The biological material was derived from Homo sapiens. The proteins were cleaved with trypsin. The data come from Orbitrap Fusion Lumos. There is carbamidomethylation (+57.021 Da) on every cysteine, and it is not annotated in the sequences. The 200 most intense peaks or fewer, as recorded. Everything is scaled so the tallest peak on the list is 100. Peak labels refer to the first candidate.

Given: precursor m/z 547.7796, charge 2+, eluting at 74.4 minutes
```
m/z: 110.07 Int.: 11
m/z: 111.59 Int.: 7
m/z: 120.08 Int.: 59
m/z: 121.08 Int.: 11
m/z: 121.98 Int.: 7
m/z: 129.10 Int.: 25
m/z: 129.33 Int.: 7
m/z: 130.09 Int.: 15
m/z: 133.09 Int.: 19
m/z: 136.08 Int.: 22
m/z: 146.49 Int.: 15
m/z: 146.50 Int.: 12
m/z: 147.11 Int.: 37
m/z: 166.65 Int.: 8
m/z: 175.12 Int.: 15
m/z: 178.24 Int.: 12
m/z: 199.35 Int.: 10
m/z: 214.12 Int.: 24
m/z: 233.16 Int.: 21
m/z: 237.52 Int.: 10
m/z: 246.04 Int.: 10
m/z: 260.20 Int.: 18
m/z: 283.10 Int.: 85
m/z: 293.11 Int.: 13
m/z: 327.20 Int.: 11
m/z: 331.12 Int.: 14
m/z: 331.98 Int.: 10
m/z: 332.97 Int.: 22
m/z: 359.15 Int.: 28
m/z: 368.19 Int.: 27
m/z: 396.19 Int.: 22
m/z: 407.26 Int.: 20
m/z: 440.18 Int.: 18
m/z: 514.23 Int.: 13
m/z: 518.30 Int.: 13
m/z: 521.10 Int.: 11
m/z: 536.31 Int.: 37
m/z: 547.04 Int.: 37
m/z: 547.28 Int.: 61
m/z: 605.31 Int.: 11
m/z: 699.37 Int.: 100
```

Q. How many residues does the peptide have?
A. The peptide is 9 residues long.

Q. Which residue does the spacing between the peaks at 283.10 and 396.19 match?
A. Here the gap is 113.09, a match for leucine or isoleucine (L/I) with its residue mass of 113.08.

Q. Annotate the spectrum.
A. 147.11: y1; 260.20: y2; 407.26: y3; 536.31: y4; 699.37: y5; 283.10: b3; 396.19: b4; 129.10: y1-H2O; 130.09: y1-NH3; 518.30: y4-H2O; 368.19: a4; 293.11: internal YE; 440.18: internal YEF; 120.08: imm(F); 136.08: imm(Y); 121.08: imm(F) isotope

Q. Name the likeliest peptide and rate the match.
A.
1) [Gln->pyro-Glu]-QGNLYEFLK (prob. 0.99)